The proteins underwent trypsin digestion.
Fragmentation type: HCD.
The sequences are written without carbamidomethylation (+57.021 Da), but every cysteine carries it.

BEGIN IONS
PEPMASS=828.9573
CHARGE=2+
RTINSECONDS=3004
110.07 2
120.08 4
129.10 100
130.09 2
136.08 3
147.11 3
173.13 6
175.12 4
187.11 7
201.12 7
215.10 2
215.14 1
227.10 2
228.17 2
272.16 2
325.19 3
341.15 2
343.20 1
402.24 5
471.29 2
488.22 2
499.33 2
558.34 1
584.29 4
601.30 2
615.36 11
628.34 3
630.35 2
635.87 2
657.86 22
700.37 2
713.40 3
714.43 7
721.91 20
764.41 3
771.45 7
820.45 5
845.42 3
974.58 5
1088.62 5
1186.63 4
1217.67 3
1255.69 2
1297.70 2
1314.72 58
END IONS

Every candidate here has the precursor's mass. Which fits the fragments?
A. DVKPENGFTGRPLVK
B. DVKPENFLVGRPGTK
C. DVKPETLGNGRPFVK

Pick B, DVKPENFLVGRPGTK. Matching the b and y ions to the spectrum gives 11 for A, 16 for B and 9 for C.

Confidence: 99%
Assigned peaks: 120.08 is imm. F, 129.10 is y1-H2O, 130.09 is y1-NH3, 147.11 is y1, 187.11 is a2, 215.10 is b2, 227.10 is internal PE, 228.17 is internal VK, 325.19 is b3-H2O, 341.15 is internal PEN, 343.20 is b3, 402.24 is y4, 488.22 is internal PENF, 558.34 is y5, 601.30 is internal PENFL, 615.36 is y6, 628.34 is b11++, 657.86 is y12++, 700.37 is internal PENFLV, 713.40 is y13-NH3++, 714.43 is y7, 721.91 is y13++, 771.45 is y14++, 820.45 is precursor-NH3++, 974.58 is y9, 1088.62 is y10, 1217.67 is y11, 1255.69 is b11, 1297.70 is y12-NH3, 1314.72 is y12